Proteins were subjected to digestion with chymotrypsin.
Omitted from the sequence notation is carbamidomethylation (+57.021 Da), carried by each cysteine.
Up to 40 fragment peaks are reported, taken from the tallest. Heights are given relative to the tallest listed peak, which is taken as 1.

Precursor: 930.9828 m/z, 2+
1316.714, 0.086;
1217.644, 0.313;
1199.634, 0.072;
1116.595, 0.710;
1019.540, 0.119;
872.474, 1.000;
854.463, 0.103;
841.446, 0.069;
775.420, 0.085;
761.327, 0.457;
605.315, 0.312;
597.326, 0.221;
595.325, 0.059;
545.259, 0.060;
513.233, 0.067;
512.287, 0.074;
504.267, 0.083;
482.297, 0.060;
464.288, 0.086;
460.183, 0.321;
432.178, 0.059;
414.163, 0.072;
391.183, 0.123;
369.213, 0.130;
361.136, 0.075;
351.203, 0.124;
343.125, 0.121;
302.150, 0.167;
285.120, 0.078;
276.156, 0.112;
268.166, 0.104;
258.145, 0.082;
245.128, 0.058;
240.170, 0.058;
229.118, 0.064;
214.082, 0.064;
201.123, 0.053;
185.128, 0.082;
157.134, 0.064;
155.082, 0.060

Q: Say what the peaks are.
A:
int. PG: 155.082
a2: 157.134
b2: 185.128
int. VT: 201.123
int. EV: 229.118
int. PF: 245.128
y2-H2O: 258.145
int. PGI: 268.166
y2: 276.156
int. FPG: 302.150
int. SGSE: 361.136
int. PGIT: 369.213
y3: 391.183
int. PGITI: 482.297
y4: 504.267
int. PFPGI: 512.287
b6: 545.259
int. PGITID: 597.326
y5: 605.315
y7: 775.420
y8-H2O: 854.463
y8: 872.474
y9: 1019.540
y10: 1116.595
y11-H2O: 1199.634
y11: 1217.644
y12: 1316.714

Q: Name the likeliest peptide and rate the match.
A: IASGSEVTPFPGITIDEK (prob. 99%)

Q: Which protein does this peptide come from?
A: Dihydrolipoyl dehydrogenase, mitochondrial (dld-1, O17953), residues 167 to 184.

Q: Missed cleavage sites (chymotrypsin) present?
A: None present.

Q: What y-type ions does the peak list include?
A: y2, y3, y4, y5, y7, y8, y9, y10, y11 and y12.